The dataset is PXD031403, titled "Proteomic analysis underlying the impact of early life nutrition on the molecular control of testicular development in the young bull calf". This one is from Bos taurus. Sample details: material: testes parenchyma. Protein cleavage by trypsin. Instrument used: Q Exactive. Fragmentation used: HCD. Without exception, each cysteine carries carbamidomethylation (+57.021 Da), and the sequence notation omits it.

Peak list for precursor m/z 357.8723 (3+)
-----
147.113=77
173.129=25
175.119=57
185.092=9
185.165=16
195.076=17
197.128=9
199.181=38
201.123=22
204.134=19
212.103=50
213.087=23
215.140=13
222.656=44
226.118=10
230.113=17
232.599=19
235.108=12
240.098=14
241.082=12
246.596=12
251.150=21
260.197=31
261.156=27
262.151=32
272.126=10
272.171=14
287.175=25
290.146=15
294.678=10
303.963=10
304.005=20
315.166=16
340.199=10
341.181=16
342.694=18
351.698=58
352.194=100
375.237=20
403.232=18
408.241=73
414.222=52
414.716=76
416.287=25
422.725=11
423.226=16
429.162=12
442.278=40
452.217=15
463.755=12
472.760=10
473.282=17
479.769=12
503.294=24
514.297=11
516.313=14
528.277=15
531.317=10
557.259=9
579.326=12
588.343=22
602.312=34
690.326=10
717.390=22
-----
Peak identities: 147.113 -> y1 +K | 260.197 -> y2 +I | 416.287 -> y4 +GV | 531.317 -> y5 +N(+0.98) | 422.725 -> y8++ +PDT | 423.226 -> b4-NH3 | 262.151 -> b5-H2O++ | 352.194 -> precursor-NH3+++ | 272.126 -> int. N(+0.98)GV | 341.181 -> int. KPD | 429.162 -> int. PDTN(+0.98)
Top candidate: VKPDTN(+0.98)GVIK
Confidence: confident
PTMs: deamidation on N6 | Molecular formula: C47H82N12O16 | Calculated mass: 1070.5972 Da | Matched intensity: 22% | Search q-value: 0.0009 | Protein: ATP-dependent RNA helicase DDX19A (DDX19A, Q3ZBV2) | Position in protein: 30-39 | Taxon: Bos taurus | Order not fixed by the main ion series: V1-K2, P3-T5, G7-V8